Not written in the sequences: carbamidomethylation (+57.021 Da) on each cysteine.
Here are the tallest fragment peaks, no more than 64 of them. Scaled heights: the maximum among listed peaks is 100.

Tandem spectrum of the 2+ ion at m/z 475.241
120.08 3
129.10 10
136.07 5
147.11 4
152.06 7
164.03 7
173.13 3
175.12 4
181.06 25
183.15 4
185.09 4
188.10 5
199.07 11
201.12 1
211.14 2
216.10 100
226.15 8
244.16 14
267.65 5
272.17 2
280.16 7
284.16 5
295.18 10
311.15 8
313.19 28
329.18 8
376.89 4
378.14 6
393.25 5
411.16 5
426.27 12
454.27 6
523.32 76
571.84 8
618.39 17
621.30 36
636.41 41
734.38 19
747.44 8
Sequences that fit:
  QSIPLS[Phospho]PK	45%
  QSILPS[Phospho]PK	25%
  SQILPS[Phospho]PK	5%
  another sequence or form	25%
Two adjacent residues could be the other way round.
Precursor neutral mass: 948.467 Da
Ions assigned (best match): 147.11 -> y1+, 244.16 -> y2+, 411.16 -> y3+, 621.30 -> y5+, 311.15 -> y5++, 734.38 -> y6+, 216.10 -> b2+, 329.18 -> b3+, 129.10 -> y1-H2O+, 226.15 -> y2-H2O+, 313.19 -> y3-H3PO4+, 426.27 -> y4-H3PO4+, 523.32 -> y5-H3PO4+, 636.41 -> y6-H3PO4+, 199.07 -> b2-NH3+, 188.10 -> a2+, 173.13 -> int(SI-CO), 183.15 -> int(IP-CO), 201.12 -> int(SI), 211.14 -> int(IP), 378.14 -> int(PLS[Phospho])

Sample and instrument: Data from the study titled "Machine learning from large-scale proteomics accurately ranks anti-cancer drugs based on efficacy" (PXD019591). The sample under study is from Homo sapiens. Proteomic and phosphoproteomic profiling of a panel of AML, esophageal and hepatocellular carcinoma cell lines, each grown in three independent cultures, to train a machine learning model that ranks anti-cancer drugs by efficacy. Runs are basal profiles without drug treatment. Conditions of this sample: material: cancer cell line. Proteins were digested with trypsin. MS/MS acquired on Q Exactive Plus.